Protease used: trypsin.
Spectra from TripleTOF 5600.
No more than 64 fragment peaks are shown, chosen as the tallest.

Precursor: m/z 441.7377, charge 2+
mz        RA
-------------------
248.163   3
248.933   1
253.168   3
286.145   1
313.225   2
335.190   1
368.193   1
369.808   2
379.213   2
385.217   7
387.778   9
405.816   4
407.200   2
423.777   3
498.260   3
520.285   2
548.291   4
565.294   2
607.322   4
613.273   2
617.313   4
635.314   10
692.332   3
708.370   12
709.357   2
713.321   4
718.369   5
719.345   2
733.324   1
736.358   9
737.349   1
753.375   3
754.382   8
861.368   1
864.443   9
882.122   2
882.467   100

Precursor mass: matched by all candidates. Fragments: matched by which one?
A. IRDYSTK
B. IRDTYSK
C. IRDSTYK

Answer: A
b and y ions that find a matching peak: 8 for A, 4 for B and 4 for C.

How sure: 98%
Identified fragments: 248.16 y2; 335.19 y3; 498.26 y4; 613.27 y5; 385.22 b3; 548.29 b4; 635.31 b5; 736.36 b6; 253.17 b2-NH3; 368.19 b3-NH3; 617.31 b5-H2O; 719.35 b6-NH3; 520.29 a4; 607.32 a5; 708.37 a6; 882.47 parent